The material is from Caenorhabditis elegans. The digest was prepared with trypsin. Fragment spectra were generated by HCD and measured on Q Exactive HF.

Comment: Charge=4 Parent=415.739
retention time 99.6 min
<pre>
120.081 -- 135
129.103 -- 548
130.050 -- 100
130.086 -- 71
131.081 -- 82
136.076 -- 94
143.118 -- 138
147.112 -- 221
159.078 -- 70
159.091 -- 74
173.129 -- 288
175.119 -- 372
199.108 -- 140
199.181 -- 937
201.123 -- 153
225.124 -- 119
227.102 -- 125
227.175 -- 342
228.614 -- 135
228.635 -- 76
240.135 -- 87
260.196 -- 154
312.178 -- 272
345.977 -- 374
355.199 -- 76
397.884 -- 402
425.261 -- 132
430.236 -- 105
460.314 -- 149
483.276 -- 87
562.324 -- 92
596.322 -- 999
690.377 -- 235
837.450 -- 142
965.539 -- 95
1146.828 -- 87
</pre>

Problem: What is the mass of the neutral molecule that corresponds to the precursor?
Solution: Taking the proton mass 1.00728 off the m/z and then multiplying by 4 gives 1658.927 Da.

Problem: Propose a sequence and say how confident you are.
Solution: [+42.0106]-SLIIPEKFQHIHR 99%

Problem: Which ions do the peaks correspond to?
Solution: imm(F) (120.081), b1+ (130.050), y1+ (175.119), internal PE-CO (199.108), internal LI-CO (199.181), b2-H2O+ (225.124), internal PE (227.102), internal LI (227.175), y2+ (312.178), internal PEK (355.199), y9+++ (397.884), y3+ (425.261), y7++ (483.276), y4+ (562.324), y9++ (596.322), y5+ (690.377), y6+ (837.450), y7+ (965.539)